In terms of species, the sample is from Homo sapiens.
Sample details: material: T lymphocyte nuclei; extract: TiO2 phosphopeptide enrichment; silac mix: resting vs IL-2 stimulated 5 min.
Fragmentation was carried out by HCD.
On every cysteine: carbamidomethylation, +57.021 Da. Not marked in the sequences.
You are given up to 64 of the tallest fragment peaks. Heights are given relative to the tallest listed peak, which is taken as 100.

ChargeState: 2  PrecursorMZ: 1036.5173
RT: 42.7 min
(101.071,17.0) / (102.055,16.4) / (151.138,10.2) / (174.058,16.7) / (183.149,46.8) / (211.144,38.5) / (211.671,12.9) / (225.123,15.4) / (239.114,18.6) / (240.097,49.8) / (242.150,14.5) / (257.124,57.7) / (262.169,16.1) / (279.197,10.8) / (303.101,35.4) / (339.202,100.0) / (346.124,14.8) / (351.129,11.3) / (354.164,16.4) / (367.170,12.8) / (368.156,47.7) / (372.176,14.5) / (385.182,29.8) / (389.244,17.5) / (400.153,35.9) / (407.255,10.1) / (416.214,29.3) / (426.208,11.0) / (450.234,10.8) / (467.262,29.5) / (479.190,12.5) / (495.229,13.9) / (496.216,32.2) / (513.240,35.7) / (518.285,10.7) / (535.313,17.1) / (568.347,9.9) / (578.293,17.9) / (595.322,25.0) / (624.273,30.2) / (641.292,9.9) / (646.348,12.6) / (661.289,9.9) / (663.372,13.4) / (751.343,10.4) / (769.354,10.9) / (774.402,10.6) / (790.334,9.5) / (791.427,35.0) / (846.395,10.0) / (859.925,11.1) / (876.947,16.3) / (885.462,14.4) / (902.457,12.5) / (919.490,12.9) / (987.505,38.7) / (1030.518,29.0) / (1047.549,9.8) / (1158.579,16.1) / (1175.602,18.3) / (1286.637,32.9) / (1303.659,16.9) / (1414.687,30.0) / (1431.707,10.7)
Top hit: QQQQQQQQQQKQQM(+15.99)LK 0.99
Modifications: oxidation on M14; Formula: C83H142N30O30S; Monoisotopic mass: 2071.0229 Da; Matched intensity: 44%; Backbone bonds with an ion: 9 of 15; Neutral mass: 2071.020 Da; Order not fixed by the main ion series: K11-K16
Peaks accounted for:
b2 257.124
b2-17 240.097
b3-17 368.156
b4 513.240
y6 791.427
y10-17 1286.637
b4-17 496.216
b5-17 624.273
y11-17 1414.687
b3 385.182
y8-17 1030.518
b2-18 239.114
y9 1175.602
a1 101.071
y10 1303.659
y9-17 1158.579
b4-18 495.229
y7 919.490
b3-18 367.170
y7-17 902.457
b6 769.354
y11 1431.707
y6-17 774.402
b6-18 751.343
b5 641.292
y8 1047.549